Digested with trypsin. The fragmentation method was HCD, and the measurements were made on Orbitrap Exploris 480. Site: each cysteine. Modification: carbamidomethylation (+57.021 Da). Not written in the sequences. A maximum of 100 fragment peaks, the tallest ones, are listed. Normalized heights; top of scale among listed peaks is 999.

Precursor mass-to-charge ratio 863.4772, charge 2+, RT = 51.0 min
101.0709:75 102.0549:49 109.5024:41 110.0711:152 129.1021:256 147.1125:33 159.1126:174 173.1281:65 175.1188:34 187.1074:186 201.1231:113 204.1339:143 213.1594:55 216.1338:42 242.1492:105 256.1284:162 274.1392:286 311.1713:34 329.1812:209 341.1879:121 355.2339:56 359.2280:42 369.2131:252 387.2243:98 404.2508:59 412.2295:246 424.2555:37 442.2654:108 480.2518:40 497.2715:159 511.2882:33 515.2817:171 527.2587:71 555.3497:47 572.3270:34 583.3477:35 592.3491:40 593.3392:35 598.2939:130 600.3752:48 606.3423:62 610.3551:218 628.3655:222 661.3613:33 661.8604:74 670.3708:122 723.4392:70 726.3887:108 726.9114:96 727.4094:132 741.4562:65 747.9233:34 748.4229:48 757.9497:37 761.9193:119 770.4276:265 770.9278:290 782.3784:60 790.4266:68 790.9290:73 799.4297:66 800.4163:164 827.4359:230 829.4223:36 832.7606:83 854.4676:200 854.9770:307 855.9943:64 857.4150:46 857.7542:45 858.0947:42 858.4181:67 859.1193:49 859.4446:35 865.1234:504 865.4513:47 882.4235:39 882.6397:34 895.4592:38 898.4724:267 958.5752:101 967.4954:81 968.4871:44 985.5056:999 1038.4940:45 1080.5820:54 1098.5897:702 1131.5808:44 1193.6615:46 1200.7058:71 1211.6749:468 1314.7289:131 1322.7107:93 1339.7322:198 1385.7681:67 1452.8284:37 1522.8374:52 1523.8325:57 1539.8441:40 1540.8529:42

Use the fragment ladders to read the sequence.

Precursor (2+) at m/z 863.4772: neutral mass 1724.940 Da.

Series: y; read from: C-terminus; start: water plus a proton (19.018):
y1 147.1125: +128.0947 = K
y2 204.1339: +57.0214 = G
y4 412.2295: +208.0956 = a gap that could be A + H
y5 527.2587: +115.0292 = D
y6 598.2939: +71.0352 = A
y7 726.3887: +128.0948 = K
y8 827.4359: +101.0472 = T
y9 898.4724: +71.0365 = A
y10 985.5056: +87.0332 = S
y11 1098.5897: +113.0841 = L/I
y12 1211.6749: +113.0852 = L/I
y13 1339.7322: +128.0573 = Q
y14 1452.8284: +113.0962 = L/I
y15 1539.8441: +87.0157 = S
Last y ion to MH+: 186.10 = a gap that could be S + V

b-ion series, N-terminus onward, starting at 1.007 (a proton):
b2 187.1074: +186.1001 = a gap that could be S + V
b3 274.1392: +87.0318 = S
b4 387.2243: +113.0851 = L/I
b5 515.2817: +128.0574 = Q
b6 628.3655: +113.0838 = L/I
b7 741.4562: +113.0907 = L/I
b 1314.7289: +573.2727 = an unresolved gap
b 1385.7681: +71.0392 = A
Subtracting water and the last b ion from MH+: 322.17 = an unresolved gap

From b 1385.7681, y 204.1339 and the neutral mass: 137.05 = H

Reading, N- to C-terminus: <186.1001>SLQLLSATKADAHGK (unresolved stretches are given as masses). Any L could be I.

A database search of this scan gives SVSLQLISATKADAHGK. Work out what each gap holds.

186.1001: SV, 186.100 by calculation
The peptide's calculated mass is 1724.942 Da.

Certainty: 99%
Fragment ions: imm Q (101.0709), imm H (110.0711), y1-H2O (129.1021), y1 (147.1125), a2 (159.1126), internal SL-CO (173.1281), b2 (187.1074), internal SL (201.1231), y2 (204.1339), internal LQ (242.1492), b3-H2O (256.1284), b3 (274.1392), internal SLQ-H2O (311.1713), internal SLQ (329.1812), internal LQL (355.2339), a4 (359.2280), b4-H2O (369.2131), b4 (387.2243), y4 (412.2295), internal SLQL (442.2654), b5-H2O (497.2715), b5 (515.2817), y5 (527.2587), y6 (598.2939), a6 (600.3752), y12 2+ (606.3423), b6-H2O (610.3551), b6 (628.3655), y13-H2O 2+ (661.3613), y13-NH3 2+ (661.8604), y13 2+ (670.3708), b7-H2O (723.4392), y7 (726.3887), y14 2+ (726.9114), y14 2+ M+1 (727.4094), b7 (741.4562), b15 2+ (761.9193), y15 2+ (770.4276), y15 2+ M+1 (770.9278), b16 2+ (790.4266), b16 2+ M+1 (790.9290), y8 (827.4359), prec-H2O 2+ (854.4676), prec-H2O 2+ M+1 (854.9770), y9 (898.4724), y10-H2O (967.4954), y10-NH3 (968.4871), y10 (985.5056), y11-H2O (1080.5820), y11 (1098.5897), y12-H2O (1193.6615), y12 (1211.6749), b13 (1314.7289), y13-NH3 (1322.7107), y13 (1339.7322), b14 (1385.7681), y14 (1452.8284), y15 (1539.8441), y15 M+1 (1540.8529)